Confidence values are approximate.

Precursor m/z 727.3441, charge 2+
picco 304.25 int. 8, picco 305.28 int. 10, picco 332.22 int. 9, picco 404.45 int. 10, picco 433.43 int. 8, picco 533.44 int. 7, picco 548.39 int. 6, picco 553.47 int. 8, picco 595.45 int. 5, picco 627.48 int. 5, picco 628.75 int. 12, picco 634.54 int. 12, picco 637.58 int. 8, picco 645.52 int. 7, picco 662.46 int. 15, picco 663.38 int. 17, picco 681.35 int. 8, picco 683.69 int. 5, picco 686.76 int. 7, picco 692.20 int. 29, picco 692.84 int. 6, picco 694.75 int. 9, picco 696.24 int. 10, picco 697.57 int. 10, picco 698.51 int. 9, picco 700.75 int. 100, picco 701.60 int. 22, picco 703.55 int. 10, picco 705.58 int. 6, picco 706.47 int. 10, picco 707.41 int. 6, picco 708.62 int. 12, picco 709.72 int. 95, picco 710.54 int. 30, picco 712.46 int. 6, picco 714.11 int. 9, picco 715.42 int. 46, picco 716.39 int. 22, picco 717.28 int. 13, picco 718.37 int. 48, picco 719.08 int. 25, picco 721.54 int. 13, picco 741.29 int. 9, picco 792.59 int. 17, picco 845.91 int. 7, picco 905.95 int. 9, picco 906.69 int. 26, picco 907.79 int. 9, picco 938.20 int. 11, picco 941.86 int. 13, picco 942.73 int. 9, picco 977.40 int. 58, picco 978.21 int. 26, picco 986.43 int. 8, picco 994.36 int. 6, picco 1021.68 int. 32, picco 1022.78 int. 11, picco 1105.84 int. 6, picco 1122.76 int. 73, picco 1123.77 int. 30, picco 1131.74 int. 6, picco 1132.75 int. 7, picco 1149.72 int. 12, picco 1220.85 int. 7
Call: W(diox)LTDNASTEVASK 0.90
Theoretical neutral mass: 1452.6733 Da; Matched intensity: 42%; Bonds covered: 10 of 12
Annotated peaks: 304.25 a2, 305.28 y3, 332.22 b2, 404.45 y4, 433.43 b3, 533.44 y5, 548.39 b4, 634.54 y6, 645.52 b5-NH3, 662.46 b5, 703.55 y7-H2O, 705.58 a6, 715.42 b6-H2O, 716.39 b6-H2O isotope, 718.37 parent-H2O++, 721.54 y7, 792.59 y8, 906.69 y9, 907.79 y9 isotope, 1021.68 y10, 1022.78 y10 isotope, 1122.76 y11, 1123.77 y11 isotope, 1131.74 b10-H2O, 1132.75 b10-NH3, 1149.72 b10, 1220.85 b11

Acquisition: Organism(s): Selaginella moellendorffii. Cleaved with trypsin. Spectra from Orbitrap Fusion Lumos. MS2 resolution: low (0.5 m/z tolerance).